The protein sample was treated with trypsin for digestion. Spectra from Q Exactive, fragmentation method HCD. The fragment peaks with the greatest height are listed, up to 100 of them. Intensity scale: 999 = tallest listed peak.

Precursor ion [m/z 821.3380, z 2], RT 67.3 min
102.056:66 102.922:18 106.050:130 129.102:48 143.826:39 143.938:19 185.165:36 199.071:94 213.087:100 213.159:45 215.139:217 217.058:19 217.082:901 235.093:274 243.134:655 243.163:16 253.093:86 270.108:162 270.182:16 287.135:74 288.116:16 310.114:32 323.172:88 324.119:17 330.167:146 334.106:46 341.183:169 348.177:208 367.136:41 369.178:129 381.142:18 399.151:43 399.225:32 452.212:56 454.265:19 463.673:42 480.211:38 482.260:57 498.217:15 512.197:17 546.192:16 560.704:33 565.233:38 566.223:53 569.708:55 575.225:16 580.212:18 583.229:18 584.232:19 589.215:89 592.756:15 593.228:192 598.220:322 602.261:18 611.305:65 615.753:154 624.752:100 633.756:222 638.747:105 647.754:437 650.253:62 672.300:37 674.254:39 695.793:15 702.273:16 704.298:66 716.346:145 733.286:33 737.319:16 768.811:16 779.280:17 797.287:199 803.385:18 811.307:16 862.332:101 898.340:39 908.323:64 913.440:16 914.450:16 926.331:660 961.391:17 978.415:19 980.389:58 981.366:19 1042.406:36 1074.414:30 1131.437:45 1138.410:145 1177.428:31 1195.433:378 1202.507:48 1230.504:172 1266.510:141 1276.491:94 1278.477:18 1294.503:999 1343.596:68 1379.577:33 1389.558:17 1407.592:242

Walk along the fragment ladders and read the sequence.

Precursor record: m/z 821.3380 | charge 2+ | neutral mass 1640.661 Da.

In the y series, reading runs from the C-terminus and begins at water plus a proton (19.018):
y1 106.050: +87.032 = S
y2 235.093: +129.043 = E
y3 348.177: +113.084 = L/I
y(n) 716.346: +368.169 = unidentified residues
From: last y ion; to: whole peptide (MH+); difference: 925.32 = unidentified residues

For the b series, read from the N-terminus and start from a proton (1.007):
b2 253.093: +252.086 = a gap that may be D + H (this step gives no order)
b3 310.114: +57.021 = G
b4 367.136: +57.022 = G
b6 593.228: +226.092 = a gap that may be E + P (this step gives no order)
b7 650.253: +57.025 = G
b8 797.287: +147.034 = M(+15.99)
b9 926.331: +129.044 = E
b11 1138.410: +212.079 = a gap that may be D + P (this step gives no order)
b12 1195.433: +57.023 = G
b13 1294.503: +99.070 = V
b14 1407.592: +113.089 = L/I
Last b ion to whole peptide (MH+, less water): 216.07 = a gap that may be D + T, or E + S (this step gives no order)

Putting the steps together: {252.086}GG{226.092}GM(+15.99)E{212.079}GVLES. This is not a full sequence. Any L could be I.

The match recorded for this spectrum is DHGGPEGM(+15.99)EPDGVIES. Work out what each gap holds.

- DH: calculated 252.086, observed 252.086
- PE: calculated 226.095, observed 226.092
- PD: calculated 212.080, observed 212.079
Calculated mass 1640.662 Da; observed 1640.661 Da.

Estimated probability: 99%
Ion assignments:
m/z 102.056: E immonium
m/z 106.050: y(1)
m/z 185.165: internal VI-CO
m/z 213.087: internal PD
m/z 213.159: internal VI
m/z 215.139: internal IE-CO
m/z 217.082: y(2)-H2O
m/z 235.093: y(2)
m/z 243.134: internal IE
m/z 253.093: b(2)
m/z 270.108: internal PDG
m/z 270.182: internal GVI
m/z 310.114: b(3)
m/z 330.167: y(3)-H2O
m/z 334.106: internal EGM(+15.99)
m/z 348.177: y(3)
m/z 367.136: b(4)
m/z 369.178: internal PDGV
m/z 399.151: b(8) 2+
m/z 399.225: internal GVIE
m/z 463.673: b(9) 2+
m/z 482.260: internal PDGVI
m/z 512.197: b(10) 2+
m/z 560.704: b(11)-H2O 2+
m/z 565.233: a(6)
m/z 569.708: b(11) 2+
m/z 575.225: b(6)-H2O
m/z 589.215: b(12)-H2O 2+
m/z 593.228: b(6)
m/z 598.220: b(12) 2+
m/z 611.305: internal PDGVIE
m/z 638.747: b(13)-H2O 2+
m/z 647.754: b(13) 2+
m/z 650.253: b(7)
m/z 704.298: b(14) 2+
m/z 716.346: y(7)
m/z 733.286: b(8)-CH4SO
m/z 768.811: b(15) 2+
m/z 779.280: b(8)-H2O
m/z 797.287: b(8)
m/z 862.332: b(9)-CH4SO
m/z 898.340: a(9)
m/z 908.323: b(9)-H2O
m/z 926.331: b(9)
m/z 1074.414: b(11)-CH4SO
m/z 1131.437: b(12)-CH4SO
m/z 1138.410: b(11)
m/z 1177.428: b(12)-H2O
m/z 1195.433: b(12)
m/z 1230.504: b(13)-CH4SO
m/z 1266.510: a(13)
m/z 1276.491: b(13)-H2O
m/z 1294.503: b(13)
m/z 1407.592: b(14)